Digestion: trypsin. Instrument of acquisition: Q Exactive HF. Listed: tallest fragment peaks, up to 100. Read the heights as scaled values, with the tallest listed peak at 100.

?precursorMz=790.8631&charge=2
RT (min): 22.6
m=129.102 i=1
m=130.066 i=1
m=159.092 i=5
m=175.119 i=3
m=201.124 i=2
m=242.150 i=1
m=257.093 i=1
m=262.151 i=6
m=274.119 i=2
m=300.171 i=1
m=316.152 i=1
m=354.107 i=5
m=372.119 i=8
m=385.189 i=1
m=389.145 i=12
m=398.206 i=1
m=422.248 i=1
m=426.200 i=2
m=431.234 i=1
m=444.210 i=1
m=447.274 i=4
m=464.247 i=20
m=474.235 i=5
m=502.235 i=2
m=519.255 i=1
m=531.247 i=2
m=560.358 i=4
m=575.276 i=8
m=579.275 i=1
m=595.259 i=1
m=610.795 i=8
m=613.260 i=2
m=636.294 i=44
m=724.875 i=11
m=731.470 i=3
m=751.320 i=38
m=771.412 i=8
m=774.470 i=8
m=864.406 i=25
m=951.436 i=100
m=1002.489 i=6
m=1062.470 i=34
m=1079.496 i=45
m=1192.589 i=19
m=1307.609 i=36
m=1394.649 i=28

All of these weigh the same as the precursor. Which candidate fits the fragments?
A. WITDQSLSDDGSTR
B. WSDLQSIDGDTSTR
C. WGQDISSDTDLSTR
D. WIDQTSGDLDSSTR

Choice B, WSDLQSIDGDTSTR.

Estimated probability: 99%
Peaks accounted for:
159.09,imm(W)
175.12,y1
201.12,int(SI)
242.15,int(LQ)
274.12,b2
316.15,int(SDL)
389.15,b3
444.21,int(SDLQ)
464.25,y4
474.24,a4
502.24,b4
531.25,y10-H2O 2+
579.28,y5
613.26,b5-NH3
636.29,y6
751.32,y7
864.41,y8
951.44,y9
1062.47,y10-NH3
1079.50,y10
1192.59,y11
1307.61,y12
1394.65,y13